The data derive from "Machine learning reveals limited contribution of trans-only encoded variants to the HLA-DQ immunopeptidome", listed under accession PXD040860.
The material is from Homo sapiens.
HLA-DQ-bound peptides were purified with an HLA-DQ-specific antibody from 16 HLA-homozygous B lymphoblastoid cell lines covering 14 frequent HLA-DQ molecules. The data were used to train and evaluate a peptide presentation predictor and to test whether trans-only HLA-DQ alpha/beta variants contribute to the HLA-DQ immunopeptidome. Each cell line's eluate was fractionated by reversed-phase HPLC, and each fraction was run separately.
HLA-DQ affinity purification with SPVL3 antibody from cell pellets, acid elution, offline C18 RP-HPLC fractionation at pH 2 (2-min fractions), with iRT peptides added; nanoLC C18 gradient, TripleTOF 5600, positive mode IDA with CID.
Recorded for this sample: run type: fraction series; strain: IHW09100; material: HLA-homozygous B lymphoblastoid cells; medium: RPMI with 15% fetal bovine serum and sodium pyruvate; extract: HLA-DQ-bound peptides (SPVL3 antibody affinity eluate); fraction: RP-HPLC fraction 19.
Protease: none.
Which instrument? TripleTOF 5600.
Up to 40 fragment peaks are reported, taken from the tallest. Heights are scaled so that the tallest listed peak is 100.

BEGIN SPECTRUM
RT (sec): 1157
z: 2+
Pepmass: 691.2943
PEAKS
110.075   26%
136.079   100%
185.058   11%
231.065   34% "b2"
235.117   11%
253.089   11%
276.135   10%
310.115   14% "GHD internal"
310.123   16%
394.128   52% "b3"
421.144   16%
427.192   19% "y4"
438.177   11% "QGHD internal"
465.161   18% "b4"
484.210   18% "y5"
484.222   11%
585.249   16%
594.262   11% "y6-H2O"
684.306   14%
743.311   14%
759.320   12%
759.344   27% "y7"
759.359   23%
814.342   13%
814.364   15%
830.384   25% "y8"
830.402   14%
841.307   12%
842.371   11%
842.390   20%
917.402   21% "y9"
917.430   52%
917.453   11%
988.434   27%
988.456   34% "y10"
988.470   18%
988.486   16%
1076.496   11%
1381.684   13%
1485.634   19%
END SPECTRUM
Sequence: DDYASAFQGHDVG, probability 0.99
Modifications: none | Molecular formula: C59H80N16O23 | Calculated mass: 1380.5582 Da | Share of listed intensity explained: 34% | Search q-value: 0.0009 | From protein: Protein HTATIP2 (HTATIP2, Q9BUP3) | Neutral mass: 1380.574 Da | Residues whose order the peaks leave open: F7-Q8, H10-G13